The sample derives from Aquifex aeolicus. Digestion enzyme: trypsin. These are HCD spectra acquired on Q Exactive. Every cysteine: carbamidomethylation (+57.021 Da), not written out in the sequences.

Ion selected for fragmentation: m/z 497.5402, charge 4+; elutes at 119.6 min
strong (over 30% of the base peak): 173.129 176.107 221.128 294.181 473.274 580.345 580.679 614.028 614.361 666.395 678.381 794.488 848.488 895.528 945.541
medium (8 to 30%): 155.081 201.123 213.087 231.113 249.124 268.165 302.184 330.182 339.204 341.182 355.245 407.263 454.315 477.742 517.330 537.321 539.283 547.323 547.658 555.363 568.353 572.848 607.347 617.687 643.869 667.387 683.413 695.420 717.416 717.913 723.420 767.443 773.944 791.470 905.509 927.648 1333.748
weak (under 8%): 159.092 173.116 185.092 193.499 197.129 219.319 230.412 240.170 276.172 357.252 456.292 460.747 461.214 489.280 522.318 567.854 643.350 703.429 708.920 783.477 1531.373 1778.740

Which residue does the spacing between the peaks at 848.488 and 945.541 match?
Gap: 97.053 | Match: proline (P) | Residue mass: 97.053

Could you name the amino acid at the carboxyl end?
Lysine [K].

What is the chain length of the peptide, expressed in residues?
18 amino acid residues.

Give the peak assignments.
294.18 (y2 +FK), 407.26 (y3 +I), 607.35 (y5 +AE), 678.38 (y6 +A), 791.47 (y7 +I), 848.49 (y8 +G), 945.54 (y9 +P), 473.27 (y9^2), 537.32 (y10^2 +K), 547.32 (y15^3), 580.35 (y16^3 +V), 614.03 (y17^3 +T), 249.12 (b2 +FT), 302.18 (b5^2 +VVR), 276.17 (y2-18), 231.11 (b2-18), 330.18 (b3-18), 717.42 (b14-18^2), 717.91 (b14-17^2), 221.13 (a2), 155.08 (int PG), 173.13 (int TV-28), 185.09 (int PD-28), 197.13 (int VP), 201.12 (int TV), 213.09 (int PD), 268.17 (int PGI), 339.20 (int PGIA), 341.18 (int PDK), 355.25 (int VVR), 454.32 (int VVRV), 456.29 (int TVVR), 539.28 (int PGIAAE), 547.66 (y15^3+i), 580.68 (y16^3+i), 614.36 (y17^3+i)

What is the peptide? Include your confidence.
#1 FTVVRVPDKPGIAAEIFK (99%)

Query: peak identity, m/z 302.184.
The peak at m/z 302.184 is b5^2: the first 5 residues (FTVVR), charge 2+.

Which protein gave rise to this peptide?
Aspartokinase (lysC, O67221), residues 263 to 280.

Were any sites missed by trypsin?
The chain stayed uncut after R5, which makes 1.